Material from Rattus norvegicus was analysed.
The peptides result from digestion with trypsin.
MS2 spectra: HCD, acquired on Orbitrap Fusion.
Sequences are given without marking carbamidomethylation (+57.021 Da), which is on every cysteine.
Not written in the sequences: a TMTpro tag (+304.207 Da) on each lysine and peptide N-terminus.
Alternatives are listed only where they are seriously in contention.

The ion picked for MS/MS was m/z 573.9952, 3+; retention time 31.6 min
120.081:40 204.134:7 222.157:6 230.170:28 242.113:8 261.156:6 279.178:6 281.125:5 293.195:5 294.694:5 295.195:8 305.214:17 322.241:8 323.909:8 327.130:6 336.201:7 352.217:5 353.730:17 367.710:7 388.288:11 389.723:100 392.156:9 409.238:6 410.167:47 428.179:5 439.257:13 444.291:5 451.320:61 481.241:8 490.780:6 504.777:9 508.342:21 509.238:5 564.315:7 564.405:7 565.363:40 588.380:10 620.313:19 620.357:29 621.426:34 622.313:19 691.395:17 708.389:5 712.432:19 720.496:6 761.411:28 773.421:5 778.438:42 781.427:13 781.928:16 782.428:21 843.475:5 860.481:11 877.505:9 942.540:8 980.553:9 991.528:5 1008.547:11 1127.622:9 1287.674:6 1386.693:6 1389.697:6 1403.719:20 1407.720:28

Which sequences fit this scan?
RTTDVMFGGK, 99%

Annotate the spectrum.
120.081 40 F immonium
204.134 7 n/a
222.157 6 n/a
230.170 28 n/a
242.113 8 n/a
261.156 6 n/a
279.178 6 n/a
281.125 5 n/a
293.195 5 n/a
294.694 5 n/a
295.195 8 n/a
305.214 17 intact tag
322.241 8 n/a
323.909 8 n/a
327.130 6 n/a
336.201 7 n/a
352.217 5 n/a
353.730 17 n/a
367.710 7 n/a
388.288 11 n/a
389.723 100 b4²⁺
392.156 9 n/a
409.238 6 n/a
410.167 47 n/a
428.179 5 n/a
439.257 13 b5²⁺
444.291 5 n/a
451.320 61 y1
481.241 8 n/a
490.780 6 n/a
504.777 9 b6²⁺
508.342 21 y2
509.238 5 n/a
564.315 7 n/a
564.405 7 n/a
565.363 40 y3
588.380 10 n/a
620.313 19 n/a
620.357 29 n/a
621.426 34 n/a
622.313 19 n/a
691.395 17 n/a
708.389 5 n/a
712.432 19 y4
720.496 6 n/a
761.411 28 b4-NH3
773.421 5 n/a
778.438 42 b4
781.427 13 n/a
781.928 16 n/a
782.428 21 n/a
843.475 5 y5
860.481 11 b5-NH3
877.505 9 b5
942.540 8 y6
980.553 9 a6
991.528 5 b6-NH3
1008.547 11 b6
1127.622 9 n/a
1287.674 6 n/a
1386.693 6 n/a
1389.697 6 n/a
1403.719 20 n/a
1407.720 28 n/a

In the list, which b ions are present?
b4, b5 and b6.

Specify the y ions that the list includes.
y1, y2, y3, y4, y5 and y6.